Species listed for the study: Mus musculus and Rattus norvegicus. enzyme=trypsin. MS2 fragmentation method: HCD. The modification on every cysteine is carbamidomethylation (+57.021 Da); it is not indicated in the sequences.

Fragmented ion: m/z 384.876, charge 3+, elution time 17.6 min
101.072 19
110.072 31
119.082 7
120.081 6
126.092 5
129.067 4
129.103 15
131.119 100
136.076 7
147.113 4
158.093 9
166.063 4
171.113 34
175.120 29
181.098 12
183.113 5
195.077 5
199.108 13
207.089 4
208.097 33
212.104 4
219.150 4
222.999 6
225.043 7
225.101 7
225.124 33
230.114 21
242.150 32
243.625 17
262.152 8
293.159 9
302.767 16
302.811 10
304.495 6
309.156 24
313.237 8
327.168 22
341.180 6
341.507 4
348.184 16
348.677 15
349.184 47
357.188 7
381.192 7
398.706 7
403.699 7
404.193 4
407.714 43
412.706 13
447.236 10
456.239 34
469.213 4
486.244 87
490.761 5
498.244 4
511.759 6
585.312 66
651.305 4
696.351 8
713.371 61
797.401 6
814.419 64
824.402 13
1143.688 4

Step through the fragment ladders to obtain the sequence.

A precursor at m/z 384.876 with charge 3+ means a neutral mass of 1151.606 Da.

The y series goes from the C-terminus, and its starting value is water plus a proton (19.018):
y1 175.120: +156.102 = R
y2 262.152: +87.032 = S
y3 349.184: +87.032 = S
y4 486.244: +137.060 = H
y5 585.312: +99.068 = V
y6 713.371: +128.059 = Q
y7 814.419: +101.048 = T
Difference between MH+ and the last y ion: 338.19 = a gap, left open

Partial sequence: [338.19 Da]TQVHSSR.

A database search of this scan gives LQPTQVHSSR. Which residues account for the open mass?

LQP accounts for the 338.19 gap (calc. 338.195).
Peptide mass: 1151.605 Da (calculated).

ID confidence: 0.99
Fragment matches: {"imm Q": 101.07, "imm H": 110.07, "y1-NH3": 158.09, "internal PT-CO": 171.11, "y1": 175.12, "internal PT-H2O": 181.10, "internal PT": 199.11, "internal HS-H2O": 207.09, "internal TQ-H2O": 212.10, "internal HS": 225.10, "b2-NH3": 225.12, "internal TQ": 230.11, "b2": 242.15, "y4++": 243.63, "y2": 262.15, "y5++": 293.16, "y8+++": 304.50, "internal QPT-H2O": 309.16, "internal QPT": 327.17, "y6-H2O++": 348.18, "y6-NH3++": 348.68, "y3": 349.18, "y6++": 357.19, "y7-H2O++": 398.71, "y7++": 407.71, "y8-H2O++": 447.24, "y8++": 456.24, "y4-NH3": 469.21, "y4": 486.24, "y9-NH3++": 511.76, "y5": 585.31, "y6": 713.37, "y7": 814.42}